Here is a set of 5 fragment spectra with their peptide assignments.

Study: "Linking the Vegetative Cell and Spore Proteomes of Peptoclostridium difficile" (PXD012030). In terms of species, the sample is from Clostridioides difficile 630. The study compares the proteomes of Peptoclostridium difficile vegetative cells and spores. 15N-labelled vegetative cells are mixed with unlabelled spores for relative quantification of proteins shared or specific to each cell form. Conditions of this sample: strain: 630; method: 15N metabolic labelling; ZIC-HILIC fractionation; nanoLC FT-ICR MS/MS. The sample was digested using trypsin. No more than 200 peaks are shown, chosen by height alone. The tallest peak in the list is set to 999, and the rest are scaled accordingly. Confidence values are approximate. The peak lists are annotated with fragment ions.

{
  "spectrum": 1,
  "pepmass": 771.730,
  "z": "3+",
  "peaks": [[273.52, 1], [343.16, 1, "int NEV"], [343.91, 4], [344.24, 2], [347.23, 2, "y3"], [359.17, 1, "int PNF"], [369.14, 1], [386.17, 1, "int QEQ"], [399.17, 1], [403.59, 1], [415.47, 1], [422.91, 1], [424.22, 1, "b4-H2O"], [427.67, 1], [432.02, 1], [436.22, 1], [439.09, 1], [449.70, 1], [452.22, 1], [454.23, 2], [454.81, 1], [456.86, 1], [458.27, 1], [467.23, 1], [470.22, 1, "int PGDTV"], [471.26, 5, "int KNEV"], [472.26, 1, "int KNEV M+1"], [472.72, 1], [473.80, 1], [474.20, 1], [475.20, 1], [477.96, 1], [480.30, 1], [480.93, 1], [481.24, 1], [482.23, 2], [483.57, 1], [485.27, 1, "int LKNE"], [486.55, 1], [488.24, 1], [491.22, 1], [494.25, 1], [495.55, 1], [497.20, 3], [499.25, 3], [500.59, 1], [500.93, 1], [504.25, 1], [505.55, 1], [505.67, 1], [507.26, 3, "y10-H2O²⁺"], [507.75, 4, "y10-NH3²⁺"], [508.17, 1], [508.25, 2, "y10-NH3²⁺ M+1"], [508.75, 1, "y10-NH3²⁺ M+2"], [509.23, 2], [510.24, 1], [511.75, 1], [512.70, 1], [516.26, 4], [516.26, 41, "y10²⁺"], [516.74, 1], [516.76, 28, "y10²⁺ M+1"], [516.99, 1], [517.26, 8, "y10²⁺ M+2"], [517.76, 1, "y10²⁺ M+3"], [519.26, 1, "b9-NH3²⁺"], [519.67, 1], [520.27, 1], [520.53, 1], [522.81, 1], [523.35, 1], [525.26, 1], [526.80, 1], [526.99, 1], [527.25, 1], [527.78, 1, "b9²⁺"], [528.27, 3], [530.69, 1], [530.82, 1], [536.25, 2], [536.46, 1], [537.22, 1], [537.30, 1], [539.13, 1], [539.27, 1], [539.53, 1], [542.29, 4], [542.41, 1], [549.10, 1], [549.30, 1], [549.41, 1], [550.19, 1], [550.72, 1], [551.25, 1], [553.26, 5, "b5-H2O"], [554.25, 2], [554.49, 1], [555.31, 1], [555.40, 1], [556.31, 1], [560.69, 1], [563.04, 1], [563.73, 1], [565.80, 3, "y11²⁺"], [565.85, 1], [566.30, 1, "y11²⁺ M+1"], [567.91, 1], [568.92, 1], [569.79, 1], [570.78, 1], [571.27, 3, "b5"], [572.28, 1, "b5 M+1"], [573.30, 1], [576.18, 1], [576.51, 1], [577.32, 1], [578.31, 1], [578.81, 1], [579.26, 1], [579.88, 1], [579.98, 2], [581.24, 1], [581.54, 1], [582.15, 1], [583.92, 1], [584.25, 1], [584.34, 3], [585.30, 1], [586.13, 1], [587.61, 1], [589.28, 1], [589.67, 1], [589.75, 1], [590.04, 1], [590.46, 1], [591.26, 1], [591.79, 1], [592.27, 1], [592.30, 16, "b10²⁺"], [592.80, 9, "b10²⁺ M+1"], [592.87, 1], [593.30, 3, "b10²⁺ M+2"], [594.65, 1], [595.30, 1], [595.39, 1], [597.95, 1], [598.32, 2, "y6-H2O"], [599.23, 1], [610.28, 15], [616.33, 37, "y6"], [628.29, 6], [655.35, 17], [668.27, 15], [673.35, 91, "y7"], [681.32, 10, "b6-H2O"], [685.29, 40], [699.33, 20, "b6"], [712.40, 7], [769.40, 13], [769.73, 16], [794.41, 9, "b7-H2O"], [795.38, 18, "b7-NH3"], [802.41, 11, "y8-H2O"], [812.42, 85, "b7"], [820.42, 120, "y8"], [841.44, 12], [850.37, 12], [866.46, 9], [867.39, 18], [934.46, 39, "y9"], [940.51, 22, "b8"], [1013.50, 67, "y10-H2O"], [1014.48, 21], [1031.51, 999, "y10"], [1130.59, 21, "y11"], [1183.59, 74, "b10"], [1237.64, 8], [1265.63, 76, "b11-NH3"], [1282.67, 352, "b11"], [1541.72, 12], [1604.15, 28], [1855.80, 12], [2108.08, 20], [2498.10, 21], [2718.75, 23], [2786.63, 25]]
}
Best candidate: AIEQEQLKNEVPNFGPGDTVK (prob. 90%)

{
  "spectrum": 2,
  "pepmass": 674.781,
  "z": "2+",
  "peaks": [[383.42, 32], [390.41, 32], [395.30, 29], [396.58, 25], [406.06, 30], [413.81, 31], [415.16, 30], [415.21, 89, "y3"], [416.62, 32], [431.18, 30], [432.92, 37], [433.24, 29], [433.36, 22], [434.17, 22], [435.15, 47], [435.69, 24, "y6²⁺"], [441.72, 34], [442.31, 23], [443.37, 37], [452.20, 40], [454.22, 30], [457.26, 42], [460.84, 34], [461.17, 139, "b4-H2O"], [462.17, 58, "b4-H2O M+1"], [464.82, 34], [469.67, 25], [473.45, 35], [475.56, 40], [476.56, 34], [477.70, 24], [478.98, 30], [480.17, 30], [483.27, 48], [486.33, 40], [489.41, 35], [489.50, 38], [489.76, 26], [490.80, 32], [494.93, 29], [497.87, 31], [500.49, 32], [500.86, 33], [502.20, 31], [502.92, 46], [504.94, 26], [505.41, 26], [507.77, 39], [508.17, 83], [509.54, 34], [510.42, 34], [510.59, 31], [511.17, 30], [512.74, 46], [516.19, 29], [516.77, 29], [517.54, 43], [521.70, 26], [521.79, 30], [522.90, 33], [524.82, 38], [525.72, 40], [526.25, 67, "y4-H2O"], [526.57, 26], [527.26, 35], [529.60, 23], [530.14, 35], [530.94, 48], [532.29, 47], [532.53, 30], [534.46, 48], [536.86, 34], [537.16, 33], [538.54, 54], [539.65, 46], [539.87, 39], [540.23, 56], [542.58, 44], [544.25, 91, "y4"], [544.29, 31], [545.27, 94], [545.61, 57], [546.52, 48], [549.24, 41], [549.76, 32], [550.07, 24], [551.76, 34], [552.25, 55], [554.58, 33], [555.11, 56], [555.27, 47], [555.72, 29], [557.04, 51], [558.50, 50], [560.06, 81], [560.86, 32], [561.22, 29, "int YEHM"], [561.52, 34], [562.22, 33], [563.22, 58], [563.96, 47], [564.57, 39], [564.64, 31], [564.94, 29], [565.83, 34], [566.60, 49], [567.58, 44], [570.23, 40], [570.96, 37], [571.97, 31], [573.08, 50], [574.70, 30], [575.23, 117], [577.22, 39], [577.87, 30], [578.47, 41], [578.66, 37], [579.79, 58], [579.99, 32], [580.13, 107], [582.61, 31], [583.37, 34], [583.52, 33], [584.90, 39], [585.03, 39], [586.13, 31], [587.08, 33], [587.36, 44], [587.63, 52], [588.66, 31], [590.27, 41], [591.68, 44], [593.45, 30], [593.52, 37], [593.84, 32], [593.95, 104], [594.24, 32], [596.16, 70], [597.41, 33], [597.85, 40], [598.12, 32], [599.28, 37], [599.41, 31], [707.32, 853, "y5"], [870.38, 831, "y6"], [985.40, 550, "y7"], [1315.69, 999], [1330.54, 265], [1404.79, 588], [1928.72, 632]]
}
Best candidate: EAYDYYEHMK (prob. 99%)

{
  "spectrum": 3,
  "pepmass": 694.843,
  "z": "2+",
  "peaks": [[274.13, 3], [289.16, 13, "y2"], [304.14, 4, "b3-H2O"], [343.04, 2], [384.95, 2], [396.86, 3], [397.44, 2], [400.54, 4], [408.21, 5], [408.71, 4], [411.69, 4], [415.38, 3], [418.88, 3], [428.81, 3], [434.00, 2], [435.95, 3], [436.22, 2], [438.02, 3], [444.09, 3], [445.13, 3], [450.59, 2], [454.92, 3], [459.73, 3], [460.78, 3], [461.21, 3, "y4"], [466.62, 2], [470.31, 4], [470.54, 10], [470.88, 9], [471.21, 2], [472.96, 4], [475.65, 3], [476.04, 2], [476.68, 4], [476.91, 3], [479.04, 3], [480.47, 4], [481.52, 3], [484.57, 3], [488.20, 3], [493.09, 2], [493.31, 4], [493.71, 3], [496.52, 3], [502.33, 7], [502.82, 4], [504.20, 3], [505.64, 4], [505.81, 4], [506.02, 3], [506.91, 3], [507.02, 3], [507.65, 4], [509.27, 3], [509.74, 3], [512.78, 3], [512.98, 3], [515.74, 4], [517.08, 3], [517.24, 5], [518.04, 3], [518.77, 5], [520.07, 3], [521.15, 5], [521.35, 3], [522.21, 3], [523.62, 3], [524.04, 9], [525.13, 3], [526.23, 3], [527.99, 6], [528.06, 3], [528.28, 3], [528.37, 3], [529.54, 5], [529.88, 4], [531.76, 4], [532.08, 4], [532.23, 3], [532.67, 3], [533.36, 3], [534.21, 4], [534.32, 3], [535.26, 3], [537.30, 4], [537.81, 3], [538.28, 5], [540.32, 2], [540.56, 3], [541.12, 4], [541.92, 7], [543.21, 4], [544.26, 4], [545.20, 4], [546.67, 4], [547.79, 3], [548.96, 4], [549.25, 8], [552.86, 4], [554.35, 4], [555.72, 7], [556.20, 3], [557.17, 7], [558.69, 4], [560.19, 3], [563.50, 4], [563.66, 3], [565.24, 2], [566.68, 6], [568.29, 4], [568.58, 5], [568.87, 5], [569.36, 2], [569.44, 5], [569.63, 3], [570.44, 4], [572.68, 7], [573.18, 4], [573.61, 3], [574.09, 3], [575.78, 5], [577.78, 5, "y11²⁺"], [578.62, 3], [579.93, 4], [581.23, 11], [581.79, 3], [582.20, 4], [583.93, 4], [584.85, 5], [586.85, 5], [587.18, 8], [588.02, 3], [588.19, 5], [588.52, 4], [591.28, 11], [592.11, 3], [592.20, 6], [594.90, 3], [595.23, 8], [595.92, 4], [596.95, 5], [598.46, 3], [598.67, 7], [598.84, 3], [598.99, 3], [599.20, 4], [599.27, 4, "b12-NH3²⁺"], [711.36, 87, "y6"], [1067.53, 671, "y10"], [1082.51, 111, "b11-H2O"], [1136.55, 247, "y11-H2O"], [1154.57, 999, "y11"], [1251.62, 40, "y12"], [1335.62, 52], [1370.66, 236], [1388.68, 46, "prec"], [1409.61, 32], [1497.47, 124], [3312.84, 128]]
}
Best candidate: HPSGAVEHLGDNR (prob. 90%)

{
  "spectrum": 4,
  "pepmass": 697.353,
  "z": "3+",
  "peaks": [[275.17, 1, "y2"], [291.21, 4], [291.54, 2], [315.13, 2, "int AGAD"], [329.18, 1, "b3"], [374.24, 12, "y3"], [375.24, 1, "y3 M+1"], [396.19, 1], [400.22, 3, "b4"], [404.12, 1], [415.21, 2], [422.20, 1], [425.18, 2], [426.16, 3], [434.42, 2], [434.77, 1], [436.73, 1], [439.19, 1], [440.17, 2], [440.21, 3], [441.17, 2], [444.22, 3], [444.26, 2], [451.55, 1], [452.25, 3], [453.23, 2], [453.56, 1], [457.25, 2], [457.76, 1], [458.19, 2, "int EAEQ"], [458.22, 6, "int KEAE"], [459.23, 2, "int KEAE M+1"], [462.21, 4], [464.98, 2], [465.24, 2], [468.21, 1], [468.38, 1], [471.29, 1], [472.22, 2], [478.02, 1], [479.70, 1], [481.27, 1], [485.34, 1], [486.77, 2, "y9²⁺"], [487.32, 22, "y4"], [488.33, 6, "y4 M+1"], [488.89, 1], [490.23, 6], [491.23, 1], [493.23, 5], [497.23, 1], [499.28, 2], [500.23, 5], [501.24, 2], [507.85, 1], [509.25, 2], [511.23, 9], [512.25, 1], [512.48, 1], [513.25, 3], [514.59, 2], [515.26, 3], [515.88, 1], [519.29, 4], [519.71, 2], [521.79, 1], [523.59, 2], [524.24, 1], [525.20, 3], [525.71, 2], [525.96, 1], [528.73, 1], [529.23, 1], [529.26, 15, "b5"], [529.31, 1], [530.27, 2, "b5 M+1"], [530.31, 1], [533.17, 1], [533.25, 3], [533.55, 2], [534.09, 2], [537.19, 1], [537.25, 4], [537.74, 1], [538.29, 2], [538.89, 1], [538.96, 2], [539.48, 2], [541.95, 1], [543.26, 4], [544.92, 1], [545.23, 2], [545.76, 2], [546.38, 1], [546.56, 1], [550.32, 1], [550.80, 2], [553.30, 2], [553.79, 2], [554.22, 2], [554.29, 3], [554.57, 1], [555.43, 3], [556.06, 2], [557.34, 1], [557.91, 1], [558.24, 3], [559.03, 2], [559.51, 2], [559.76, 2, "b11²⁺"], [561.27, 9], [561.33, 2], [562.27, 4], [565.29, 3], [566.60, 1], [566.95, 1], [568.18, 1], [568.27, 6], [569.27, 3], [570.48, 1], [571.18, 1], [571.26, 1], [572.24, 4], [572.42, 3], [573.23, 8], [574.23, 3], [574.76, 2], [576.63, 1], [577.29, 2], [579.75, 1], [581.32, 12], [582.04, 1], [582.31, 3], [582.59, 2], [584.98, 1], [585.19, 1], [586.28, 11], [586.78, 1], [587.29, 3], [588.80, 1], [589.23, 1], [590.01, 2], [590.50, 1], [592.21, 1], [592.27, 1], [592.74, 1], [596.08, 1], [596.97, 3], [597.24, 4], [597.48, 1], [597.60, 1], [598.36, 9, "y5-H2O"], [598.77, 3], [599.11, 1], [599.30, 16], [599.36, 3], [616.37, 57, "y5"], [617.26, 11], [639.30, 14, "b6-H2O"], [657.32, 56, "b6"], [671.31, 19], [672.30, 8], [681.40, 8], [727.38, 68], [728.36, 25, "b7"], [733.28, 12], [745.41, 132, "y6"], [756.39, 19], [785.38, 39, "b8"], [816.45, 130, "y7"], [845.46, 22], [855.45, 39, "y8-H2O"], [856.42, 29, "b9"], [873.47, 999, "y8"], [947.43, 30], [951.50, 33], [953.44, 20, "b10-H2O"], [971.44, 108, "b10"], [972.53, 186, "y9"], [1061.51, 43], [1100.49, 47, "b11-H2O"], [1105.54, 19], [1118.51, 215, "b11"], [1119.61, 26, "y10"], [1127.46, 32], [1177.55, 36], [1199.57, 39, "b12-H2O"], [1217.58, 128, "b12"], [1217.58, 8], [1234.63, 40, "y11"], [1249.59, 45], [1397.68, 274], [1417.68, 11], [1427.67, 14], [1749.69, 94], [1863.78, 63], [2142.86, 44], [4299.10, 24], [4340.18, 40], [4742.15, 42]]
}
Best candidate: AKEAEQAGADFVGAEELVQK (prob. 99%)

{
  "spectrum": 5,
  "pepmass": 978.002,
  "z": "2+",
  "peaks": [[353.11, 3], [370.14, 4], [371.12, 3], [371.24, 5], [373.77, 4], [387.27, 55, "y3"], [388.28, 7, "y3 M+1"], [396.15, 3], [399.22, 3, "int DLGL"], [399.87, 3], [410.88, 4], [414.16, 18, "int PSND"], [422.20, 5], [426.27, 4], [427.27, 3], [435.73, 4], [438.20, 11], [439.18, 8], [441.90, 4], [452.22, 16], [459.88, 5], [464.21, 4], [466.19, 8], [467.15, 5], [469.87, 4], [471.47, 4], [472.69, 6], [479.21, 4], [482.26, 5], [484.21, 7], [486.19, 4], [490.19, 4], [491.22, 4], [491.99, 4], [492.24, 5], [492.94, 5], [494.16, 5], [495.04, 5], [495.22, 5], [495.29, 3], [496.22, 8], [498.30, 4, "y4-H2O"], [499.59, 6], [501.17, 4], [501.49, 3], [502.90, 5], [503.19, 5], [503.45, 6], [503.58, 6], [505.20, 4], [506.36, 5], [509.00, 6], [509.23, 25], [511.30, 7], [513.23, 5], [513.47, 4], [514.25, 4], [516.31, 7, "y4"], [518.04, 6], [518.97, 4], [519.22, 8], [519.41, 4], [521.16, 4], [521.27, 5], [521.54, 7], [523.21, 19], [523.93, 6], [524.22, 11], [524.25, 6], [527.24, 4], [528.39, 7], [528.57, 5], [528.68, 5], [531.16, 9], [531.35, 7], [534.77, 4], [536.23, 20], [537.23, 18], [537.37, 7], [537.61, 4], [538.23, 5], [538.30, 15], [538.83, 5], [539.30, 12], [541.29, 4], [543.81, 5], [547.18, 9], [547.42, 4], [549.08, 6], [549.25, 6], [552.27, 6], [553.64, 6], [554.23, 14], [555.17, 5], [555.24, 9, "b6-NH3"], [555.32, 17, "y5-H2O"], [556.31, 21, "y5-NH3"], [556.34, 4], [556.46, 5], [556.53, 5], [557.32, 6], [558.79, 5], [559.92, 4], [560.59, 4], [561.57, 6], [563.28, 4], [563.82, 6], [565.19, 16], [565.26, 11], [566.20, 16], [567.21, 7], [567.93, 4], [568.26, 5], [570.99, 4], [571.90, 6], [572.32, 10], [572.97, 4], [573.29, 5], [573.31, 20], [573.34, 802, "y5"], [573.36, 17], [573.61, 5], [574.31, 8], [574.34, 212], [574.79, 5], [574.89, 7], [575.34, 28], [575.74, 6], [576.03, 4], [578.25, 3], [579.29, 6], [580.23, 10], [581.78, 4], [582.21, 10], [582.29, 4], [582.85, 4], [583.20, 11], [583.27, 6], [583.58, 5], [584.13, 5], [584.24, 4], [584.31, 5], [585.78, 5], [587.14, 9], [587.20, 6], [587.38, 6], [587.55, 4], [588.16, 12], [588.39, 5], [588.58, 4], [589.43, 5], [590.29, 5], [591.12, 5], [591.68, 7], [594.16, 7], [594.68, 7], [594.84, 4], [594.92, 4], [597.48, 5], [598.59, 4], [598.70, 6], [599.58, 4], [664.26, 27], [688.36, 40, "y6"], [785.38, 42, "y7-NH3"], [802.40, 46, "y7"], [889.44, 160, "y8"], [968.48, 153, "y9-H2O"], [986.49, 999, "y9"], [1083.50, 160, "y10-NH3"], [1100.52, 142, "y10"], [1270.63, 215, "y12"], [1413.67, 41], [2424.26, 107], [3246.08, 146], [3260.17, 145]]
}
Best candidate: AIANSDLGLNPSNDGEVIR (prob. 90%)